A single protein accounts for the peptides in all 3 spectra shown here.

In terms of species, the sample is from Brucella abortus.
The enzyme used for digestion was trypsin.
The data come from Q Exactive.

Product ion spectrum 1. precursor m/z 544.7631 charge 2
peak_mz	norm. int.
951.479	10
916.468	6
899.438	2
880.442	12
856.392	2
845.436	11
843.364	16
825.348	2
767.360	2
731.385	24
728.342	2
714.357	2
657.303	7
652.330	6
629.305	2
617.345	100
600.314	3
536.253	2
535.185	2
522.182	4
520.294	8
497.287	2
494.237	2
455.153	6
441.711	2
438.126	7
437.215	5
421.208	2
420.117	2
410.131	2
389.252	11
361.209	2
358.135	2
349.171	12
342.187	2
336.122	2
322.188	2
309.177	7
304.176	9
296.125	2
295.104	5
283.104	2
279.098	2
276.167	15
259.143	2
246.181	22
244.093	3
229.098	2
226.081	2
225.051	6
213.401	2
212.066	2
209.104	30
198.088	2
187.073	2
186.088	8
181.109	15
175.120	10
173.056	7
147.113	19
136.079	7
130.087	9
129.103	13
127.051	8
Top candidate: GDANNPMLTR, 99%
Peak labels:
m/z 175.120: y1+ +R
m/z 276.167: y2+ +T
m/z 389.252: y3+ +L
m/z 520.294: y4+ +M
m/z 617.345: y5+ +P
m/z 309.177: y5++
m/z 731.385: y6+ +N
m/z 845.436: y7+ +N
m/z 916.468: y8+ +A
m/z 173.056: b2+ +GD
m/z 244.093: b3+ +A
m/z 358.135: b4+ +N
m/z 259.143: y2-NH3+
m/z 600.314: y5-NH3+
m/z 714.357: y6-NH3+
m/z 899.438: y8-NH3+
m/z 226.081: b3-H2O+
m/z 455.153: b5-NH3+
m/z 536.253: prec-NH3++
m/z 186.088: internal AN
m/z 187.073: internal DA
m/z 342.187: internal PML

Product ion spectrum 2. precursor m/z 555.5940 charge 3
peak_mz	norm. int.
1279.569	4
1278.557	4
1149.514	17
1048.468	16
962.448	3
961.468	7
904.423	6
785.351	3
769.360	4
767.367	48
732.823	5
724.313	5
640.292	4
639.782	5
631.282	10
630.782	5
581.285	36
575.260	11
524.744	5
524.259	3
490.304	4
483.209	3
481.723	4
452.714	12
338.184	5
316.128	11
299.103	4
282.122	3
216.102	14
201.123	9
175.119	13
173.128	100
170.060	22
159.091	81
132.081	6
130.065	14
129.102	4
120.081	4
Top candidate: SLWETSGHWGWYR, 99%
Peak labels:
m/z 175.119: y1+ +R
m/z 338.184: y2+ +Y
m/z 524.259: y3+ +W
m/z 581.285: y4+ +G
m/z 767.367: y5+ +W
m/z 904.423: y6+ +H
m/z 452.714: y6++
m/z 1048.468: y8+ +SG
m/z 524.744: y8++
m/z 1149.514: y9+ +T
m/z 575.260: y9++
m/z 1278.557: y10+ +E
m/z 639.782: y10++
m/z 732.823: y11++ +W
m/z 201.123: b2+ +SL
m/z 630.782: y10-H2O++
m/z 631.282: y10-NH3++
m/z 724.313: y11-NH3++
m/z 173.128: a2+
m/z 282.122: internal SGH
m/z 316.128: internal WE
m/z 159.091: immonium W
m/z 1279.569: y10+ 13C

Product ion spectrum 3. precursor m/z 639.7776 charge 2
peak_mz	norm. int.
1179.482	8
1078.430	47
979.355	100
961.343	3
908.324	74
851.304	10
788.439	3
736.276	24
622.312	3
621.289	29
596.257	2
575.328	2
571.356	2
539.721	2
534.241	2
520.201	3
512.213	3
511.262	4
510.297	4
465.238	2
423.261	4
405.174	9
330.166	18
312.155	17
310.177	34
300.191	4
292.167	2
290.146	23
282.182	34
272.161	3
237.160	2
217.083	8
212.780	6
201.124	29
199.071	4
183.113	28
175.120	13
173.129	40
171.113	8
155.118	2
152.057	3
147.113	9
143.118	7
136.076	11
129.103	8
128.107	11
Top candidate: VTVAGDDTDDDR, 99%
Peak labels:
m/z 175.120: y1+ +R
m/z 290.146: y2+ +D
m/z 405.174: y3+ +D
m/z 520.201: y4+ +D
m/z 736.276: y6+ +DT
m/z 851.304: y7+ +D
m/z 908.324: y8+ +G
m/z 979.355: y9+ +A
m/z 1078.430: y10+ +V
m/z 539.721: y10++
m/z 1179.482: y11+ +T
m/z 201.124: b2+ +VT
m/z 300.191: b3+ +V
m/z 961.343: y9-H2O+
m/z 183.113: b2-H2O+
m/z 282.182: b3-H2O+
m/z 173.129: a2+
m/z 143.118: internal VA-CO
m/z 171.113: internal VA
m/z 199.071: internal DT-H2O
m/z 217.083: internal DT
m/z 272.161: internal TVA

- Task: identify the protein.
  Threonine--tRNA ligase (thrS, Q57D65).

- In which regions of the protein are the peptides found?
  GDANNPMLTR (211-220), SLWETSGHWGWYR (305-317), VTVAGDDTDDDR (323-334).

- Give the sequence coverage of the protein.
  Covered residues: 35/658 (5%).